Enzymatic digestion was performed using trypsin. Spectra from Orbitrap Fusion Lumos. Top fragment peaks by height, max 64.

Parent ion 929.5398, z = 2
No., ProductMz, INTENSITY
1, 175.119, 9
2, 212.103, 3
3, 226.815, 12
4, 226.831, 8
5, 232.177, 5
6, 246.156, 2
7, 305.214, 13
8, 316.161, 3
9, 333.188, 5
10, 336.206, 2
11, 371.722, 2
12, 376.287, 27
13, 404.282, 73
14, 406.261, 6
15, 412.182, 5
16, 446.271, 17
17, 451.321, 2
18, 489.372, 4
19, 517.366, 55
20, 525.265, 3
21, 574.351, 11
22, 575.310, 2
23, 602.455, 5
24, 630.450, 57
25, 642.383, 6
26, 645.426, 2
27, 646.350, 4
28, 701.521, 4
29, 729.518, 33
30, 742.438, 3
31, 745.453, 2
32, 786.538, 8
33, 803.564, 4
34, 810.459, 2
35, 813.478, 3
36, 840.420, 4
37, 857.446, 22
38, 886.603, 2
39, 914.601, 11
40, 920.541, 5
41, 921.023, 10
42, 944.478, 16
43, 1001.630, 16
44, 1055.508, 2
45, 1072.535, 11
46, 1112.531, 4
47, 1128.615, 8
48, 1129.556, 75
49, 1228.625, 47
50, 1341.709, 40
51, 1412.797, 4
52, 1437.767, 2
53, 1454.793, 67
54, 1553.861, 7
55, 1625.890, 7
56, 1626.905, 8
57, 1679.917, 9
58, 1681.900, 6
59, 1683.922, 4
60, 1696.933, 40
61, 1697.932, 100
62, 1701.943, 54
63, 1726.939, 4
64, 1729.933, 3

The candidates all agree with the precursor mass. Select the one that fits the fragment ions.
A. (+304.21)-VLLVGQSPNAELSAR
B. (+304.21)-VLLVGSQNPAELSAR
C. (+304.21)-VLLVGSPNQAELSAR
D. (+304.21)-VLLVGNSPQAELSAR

Answer: A
For the b and y ions, the match counts are 21 for A, 19 for B, 17 for C and 17 for D.

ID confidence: firm, 99%
Matched peaks: y1 175.12 | int. PN 212.10 | y2 246.16 | cleaved tag 305.21 | y3-NH3 316.16 | y3 333.19 | a1 376.29 | b1 404.28 | int. PNAE 412.18 | y4 446.27 | a2 489.37 | b2 517.37 | int. PNAEL 525.27 | y5 575.31 | a3 602.46 | b3 630.45 | y6 646.35 | a4 701.52 | b4 729.52 | b5 786.54 | y8-NH3 840.42 | y8 857.45 | a6 886.60 | b6 914.60 | precursor-H2O 2+ 920.54 | precursor-NH3 2+ 921.02 | y9 944.48 | b7 1001.63 | y10-NH3 1055.51 | y10 1072.54 | y11-NH3 1112.53 | y11 1129.56 | y12 1228.63 | y13 1341.71 | b11 1412.80 | y14-NH3 1437.77 | y14 1454.79